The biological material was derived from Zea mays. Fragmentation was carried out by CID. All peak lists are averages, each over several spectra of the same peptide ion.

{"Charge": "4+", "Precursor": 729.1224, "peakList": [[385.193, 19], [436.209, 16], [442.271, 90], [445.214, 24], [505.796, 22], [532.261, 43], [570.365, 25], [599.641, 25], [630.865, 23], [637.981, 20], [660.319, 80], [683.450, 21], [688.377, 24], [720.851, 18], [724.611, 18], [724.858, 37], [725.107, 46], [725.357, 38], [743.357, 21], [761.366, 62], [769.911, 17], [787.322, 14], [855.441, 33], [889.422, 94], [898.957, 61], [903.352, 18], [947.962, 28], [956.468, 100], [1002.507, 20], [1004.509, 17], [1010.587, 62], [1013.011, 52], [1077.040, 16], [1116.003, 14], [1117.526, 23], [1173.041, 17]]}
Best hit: RPMFQTQIDSGNYDHLPTELKPLGR (confident, 99%)
PTMs: none | Formula: C128H201N37O39S | Theoretical neutral mass: 2912.4603 Da | Order not shown by the fragments: R1-M3, G11-N12, H15-L16, P17-E19, P22-R25
Annotation: b3 385.193 | b7-H2O++ 436.209 | y4 442.271 | b7++ 445.214 | y9++ 505.796 | b4 532.261 | y5 570.365 | y16+++ 599.641 | y11++ 630.865 | y17+++ 637.981 | b5 660.319 | y6 683.450 | y12++ 688.377 | parent-H2O++++ 724.611 | parent-NH3++++ 724.858 | parent-NH3++++ iso1 725.107 | parent-NH3++++ iso2 725.357 | b6-H2O 743.357 | b6 761.366 | y13++ 769.911 | y15++ 855.441 | b7 889.422 | y16++ 898.957 | y17-NH3++ 947.962 | y17++ 956.468 | b8 1002.507 | y9 1010.587 | y18++ 1013.011 | y19++ 1077.040 | b19++ 1116.003 | b9 1117.526